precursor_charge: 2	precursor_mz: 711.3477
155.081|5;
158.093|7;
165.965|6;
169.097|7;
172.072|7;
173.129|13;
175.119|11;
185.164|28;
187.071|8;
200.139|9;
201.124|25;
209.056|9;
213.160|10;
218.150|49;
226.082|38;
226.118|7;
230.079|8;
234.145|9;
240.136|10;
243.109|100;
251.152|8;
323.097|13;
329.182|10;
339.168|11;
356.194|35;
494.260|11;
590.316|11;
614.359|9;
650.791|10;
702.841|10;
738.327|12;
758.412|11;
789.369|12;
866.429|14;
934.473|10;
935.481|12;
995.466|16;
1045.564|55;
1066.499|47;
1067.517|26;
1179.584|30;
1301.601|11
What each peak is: 218.150 -> y2 +AK; 494.260 -> y4 +FE; 738.327 -> y6 +DE; 866.429 -> y7 +K; 995.466 -> y8 +E; 1066.499 -> y9 +A; 1179.584 -> y10 +L; 243.109 -> b2 +NQ; 356.194 -> b3 +L; 200.139 -> y2-H2O; 201.124 -> y2-NH3; 329.182 -> y3-H2O; 226.082 -> b2-NH3; 339.168 -> b3-NH3; 702.841 -> precursor-NH3 2+
Assignment: NQLAEKDEFEAK (confident)
Mods: none; Formula: C61H96N16O23; Calculated monoisotopic mass: 1420.6834 Da; Matched intensity: 56%; Backbone bonds with an ion: 7 of 11; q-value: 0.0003; Order not shown by the fragments: N1-Q2, D7-E8, F9-E10, A11-K12

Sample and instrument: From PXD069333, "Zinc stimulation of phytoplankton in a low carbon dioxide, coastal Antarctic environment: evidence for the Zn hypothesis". For digestion, trypsin was used. Note that the instrument was Orbitrap Fusion.